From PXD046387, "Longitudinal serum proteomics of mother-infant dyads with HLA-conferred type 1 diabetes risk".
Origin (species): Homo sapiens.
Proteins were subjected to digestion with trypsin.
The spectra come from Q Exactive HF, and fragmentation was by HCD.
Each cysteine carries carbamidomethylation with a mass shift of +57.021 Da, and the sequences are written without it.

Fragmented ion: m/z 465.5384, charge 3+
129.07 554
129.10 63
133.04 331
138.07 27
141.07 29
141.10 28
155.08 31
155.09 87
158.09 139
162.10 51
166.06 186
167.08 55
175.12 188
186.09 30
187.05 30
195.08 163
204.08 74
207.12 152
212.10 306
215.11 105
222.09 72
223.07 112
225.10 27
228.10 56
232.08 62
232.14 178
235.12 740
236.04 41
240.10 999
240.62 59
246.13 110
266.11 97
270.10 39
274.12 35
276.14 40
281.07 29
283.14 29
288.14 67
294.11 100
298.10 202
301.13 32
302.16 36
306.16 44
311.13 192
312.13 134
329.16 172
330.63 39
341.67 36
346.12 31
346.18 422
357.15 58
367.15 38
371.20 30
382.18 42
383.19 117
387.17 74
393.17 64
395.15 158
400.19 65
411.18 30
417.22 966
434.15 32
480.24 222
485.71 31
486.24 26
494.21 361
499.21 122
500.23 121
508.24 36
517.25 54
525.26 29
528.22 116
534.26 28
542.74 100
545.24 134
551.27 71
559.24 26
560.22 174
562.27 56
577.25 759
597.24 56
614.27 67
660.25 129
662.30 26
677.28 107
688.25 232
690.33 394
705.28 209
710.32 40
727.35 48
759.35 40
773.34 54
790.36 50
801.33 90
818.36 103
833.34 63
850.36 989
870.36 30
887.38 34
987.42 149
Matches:
1. [Glu->pyro-Glu]-EQAPHCICANGR (more likely than not)
What each peak is: b2 at 240.10; y7 at 850.36; y4 at 417.22; y5 at 577.25; internal PH at 235.12; y3 at 346.18; y6 at 690.33; y8++ at 494.21; imm(C(cam)) at 133.04; a2 at 212.10; b6-NH3 at 688.25; b6 at 705.28; internal HC at 298.10; b3 at 311.13; y1 at 175.12; y2 at 232.14; y5-NH3 at 560.22; y3-NH3 at 329.16; internal PHC at 395.15; internal PH-CO at 207.12; y8 at 987.42; y1-NH3 at 158.09; b5 at 545.24; b5-NH3 at 528.22; b2-NH3 at 223.07; internal CI-CO at 246.13; a6 at 677.28; y2-NH3 at 215.11; b7 at 818.36; b3-NH3 at 294.11; y9++ at 542.74; b7-NH3 at 801.33; internal CA-CO at 204.08; b2-H2O at 222.09; y4-NH3 at 400.19; y7-NH3 at 833.34; internal CA at 232.08; a5 at 517.25; internal APH at 306.16; internal HC-CO at 270.10; internal PHCI at 508.24; internal CI at 274.12; internal CIC at 434.15; y8-NH3++ at 485.71; internal HCI at 411.18; internal AN at 186.09; a3 at 283.14